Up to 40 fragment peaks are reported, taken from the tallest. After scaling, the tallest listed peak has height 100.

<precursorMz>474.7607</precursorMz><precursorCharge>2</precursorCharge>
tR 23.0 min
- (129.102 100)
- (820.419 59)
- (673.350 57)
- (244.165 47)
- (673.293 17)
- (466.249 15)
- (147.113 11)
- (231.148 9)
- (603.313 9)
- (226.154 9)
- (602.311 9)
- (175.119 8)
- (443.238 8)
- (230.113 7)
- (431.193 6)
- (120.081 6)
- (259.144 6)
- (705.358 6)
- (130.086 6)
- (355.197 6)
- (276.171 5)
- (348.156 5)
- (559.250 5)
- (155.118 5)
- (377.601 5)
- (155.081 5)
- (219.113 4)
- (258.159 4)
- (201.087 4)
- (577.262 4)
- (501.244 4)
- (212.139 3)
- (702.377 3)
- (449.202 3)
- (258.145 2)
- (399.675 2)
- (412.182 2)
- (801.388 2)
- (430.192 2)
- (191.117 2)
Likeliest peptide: KFAETQPK
Conf.: 0.99
Next best: none found
PTMs: none; Molecular formula: C43H69N11O13; Theoretical neutral mass: 947.5076 Da; Mass error: -0.8 ppm; Share of listed intensity explained: 79%; Bond coverage: 5 of 7; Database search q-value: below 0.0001; Organism: Homo sapiens; Observed mass: 947.507 Da; Order taken from the database: E4-Q6
Peak annotations: {"y1-H2O": 129.10, "y7": 820.42, "y6": 673.35, "y2": 244.17, "precursor-NH3++": 466.25, "y1": 147.11, "y2-H2O": 226.15, "y5": 602.31, "b4-NH3++": 230.11, "imm. F": 120.08, "b2-NH3": 259.14, "b6": 705.36, "y1-NH3": 130.09, "y3-NH3": 355.20, "b2": 276.17, "int(FAE)": 348.16, "int(FA)": 219.11, "b2-H2O": 258.16, "int(AE)": 201.09, "int(FAET)": 449.20, "int(AETQ)": 430.19, "int(FA-CO)": 191.12}

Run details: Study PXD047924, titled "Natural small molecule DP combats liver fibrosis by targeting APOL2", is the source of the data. Sample organism: Homo sapiens. The sample: strain: LX-2; material: hepatic stellate cell lysate (in vitro labeling); comparison: 10 µM DP-PT probe versus 10 µM DP-PT probe plus 50 µM DP. Digestion was done with trypsin. MS instrument: Q Exactive | fragmentation: HCD.